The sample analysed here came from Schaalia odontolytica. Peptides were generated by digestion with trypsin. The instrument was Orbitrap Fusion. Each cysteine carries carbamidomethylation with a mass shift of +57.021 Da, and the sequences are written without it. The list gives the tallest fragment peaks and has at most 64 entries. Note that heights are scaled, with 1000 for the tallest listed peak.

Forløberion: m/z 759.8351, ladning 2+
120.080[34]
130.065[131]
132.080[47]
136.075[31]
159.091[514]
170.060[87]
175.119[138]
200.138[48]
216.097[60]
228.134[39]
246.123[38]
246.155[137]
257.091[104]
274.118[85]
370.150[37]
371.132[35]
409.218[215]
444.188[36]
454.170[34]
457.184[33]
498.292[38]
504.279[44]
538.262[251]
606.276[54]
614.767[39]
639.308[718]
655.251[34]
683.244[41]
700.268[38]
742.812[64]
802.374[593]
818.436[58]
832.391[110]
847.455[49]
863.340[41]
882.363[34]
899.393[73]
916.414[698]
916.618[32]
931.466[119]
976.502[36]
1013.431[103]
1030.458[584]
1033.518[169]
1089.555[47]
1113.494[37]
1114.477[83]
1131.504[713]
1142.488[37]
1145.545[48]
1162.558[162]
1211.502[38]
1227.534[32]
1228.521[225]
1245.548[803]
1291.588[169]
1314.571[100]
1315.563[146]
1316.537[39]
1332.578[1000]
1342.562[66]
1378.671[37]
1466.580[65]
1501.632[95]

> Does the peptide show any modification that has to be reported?
No, none.

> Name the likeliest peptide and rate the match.
WSNTNNYTEYAR
Probability: 0.99
Also possible: n/a

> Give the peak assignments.
mz,ion
136.08,Y immonium
159.09,W immonium
175.12,y(1)
216.10,int. NT
246.12,a(2)
246.16,y(2)
274.12,b(2)
370.15,b(3)-H2O
371.13,b(3)-NH3
409.22,y(3)
538.26,y(4)
614.77,y(10)-NH3 2+
639.31,y(5)
700.27,b(6)-NH3
802.37,y(6)
899.39,y(7)-NH3
916.41,y(7)
1013.43,y(8)-NH3
1030.46,y(8)
1113.49,y(9)-H2O
1114.48,y(9)-NH3
1131.50,y(9)
1227.53,y(10)-H2O
1228.52,y(10)-NH3
1245.55,y(10)
1314.57,y(11)-H2O
1315.56,y(11)-NH3
1332.58,y(11)

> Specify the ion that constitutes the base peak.
The ion at m/z 1332.578 is y(11), corresponding to the last 11 residues (SNTNNYTEYAR), charge 1+.